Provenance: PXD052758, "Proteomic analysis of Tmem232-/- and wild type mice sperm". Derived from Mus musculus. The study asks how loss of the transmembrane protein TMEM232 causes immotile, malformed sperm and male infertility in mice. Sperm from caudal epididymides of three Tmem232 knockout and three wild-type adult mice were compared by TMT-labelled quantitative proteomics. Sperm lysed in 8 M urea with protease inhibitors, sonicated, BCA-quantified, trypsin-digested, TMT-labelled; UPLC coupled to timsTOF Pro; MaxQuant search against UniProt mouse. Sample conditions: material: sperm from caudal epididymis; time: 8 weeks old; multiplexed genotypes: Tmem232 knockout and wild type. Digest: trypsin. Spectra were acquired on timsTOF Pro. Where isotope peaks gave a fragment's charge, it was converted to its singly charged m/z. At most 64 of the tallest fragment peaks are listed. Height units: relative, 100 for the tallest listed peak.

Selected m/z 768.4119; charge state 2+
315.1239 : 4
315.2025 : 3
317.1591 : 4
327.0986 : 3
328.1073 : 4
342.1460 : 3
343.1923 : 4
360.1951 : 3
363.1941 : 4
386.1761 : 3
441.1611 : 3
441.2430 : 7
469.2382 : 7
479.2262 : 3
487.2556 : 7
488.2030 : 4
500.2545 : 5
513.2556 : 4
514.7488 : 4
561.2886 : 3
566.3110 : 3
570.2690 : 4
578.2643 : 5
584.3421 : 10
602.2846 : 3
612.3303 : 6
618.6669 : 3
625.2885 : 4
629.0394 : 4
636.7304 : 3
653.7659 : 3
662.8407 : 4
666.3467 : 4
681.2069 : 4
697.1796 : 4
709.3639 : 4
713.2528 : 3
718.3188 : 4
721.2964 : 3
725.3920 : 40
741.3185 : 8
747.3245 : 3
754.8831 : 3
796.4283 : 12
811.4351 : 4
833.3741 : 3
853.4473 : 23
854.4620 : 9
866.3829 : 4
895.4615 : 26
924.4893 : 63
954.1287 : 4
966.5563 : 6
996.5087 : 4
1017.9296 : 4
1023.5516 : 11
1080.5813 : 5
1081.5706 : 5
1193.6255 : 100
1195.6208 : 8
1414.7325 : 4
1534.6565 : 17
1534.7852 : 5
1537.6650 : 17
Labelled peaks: no assignments
Candidate peptides: unidentified
Observed mass: 1534.809 Da